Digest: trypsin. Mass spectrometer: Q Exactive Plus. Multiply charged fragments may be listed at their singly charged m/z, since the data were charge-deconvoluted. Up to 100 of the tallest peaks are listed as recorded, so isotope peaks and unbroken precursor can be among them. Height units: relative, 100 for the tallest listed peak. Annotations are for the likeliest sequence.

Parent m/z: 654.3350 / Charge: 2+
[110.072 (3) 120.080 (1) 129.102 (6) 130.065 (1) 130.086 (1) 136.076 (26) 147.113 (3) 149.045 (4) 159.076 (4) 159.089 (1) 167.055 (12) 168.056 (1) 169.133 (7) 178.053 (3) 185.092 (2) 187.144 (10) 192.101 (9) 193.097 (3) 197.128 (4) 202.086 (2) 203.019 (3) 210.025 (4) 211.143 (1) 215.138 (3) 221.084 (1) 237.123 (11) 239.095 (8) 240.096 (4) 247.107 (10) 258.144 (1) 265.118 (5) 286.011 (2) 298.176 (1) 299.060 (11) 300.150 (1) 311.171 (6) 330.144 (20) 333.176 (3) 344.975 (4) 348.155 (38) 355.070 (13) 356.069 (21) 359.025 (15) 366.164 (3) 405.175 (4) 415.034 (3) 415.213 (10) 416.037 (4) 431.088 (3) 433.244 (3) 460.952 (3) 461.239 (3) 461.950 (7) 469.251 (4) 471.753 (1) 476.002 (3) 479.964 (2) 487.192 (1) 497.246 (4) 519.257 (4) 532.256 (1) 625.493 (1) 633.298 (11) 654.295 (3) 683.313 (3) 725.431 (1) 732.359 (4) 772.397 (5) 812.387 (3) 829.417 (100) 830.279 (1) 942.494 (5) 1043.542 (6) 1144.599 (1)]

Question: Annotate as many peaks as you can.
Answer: 147.113 -> y1; 333.176 -> y2; 519.257 -> y3; 633.298 -> y4; 732.359 -> y5; 829.417 -> y6; 415.213 -> y6 2+; 942.494 -> y7; 471.753 -> y7 2+; 1043.542 -> y8; 1144.599 -> y9; 265.118 -> b2; 366.164 -> b3; 129.102 -> y1-H2O; 130.086 -> y1-NH3; 812.387 -> y6-NH3; 247.107 -> b2-H2O; 348.155 -> b3-H2O; 461.239 -> b4-H2O; 772.397 -> b7-NH3; 237.123 -> a2; 169.133 -> int PV-CO; 187.144 -> int TI-CO; 197.128 -> int PV; 211.143 -> int IP; 215.138 -> int TI; 311.171 -> int PVN; 487.192 -> int NWE[+57.0215]; 497.246 -> int PVNW; 683.313 -> int PVNWE[+57.0215]; 136.076 -> immonium Y; 159.089 -> immonium W

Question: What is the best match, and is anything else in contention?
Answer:
#1 YTTIPVNWE[+57.0215]K, probability 0.90

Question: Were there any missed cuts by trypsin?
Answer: Zero.

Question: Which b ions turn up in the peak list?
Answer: b2 and b3.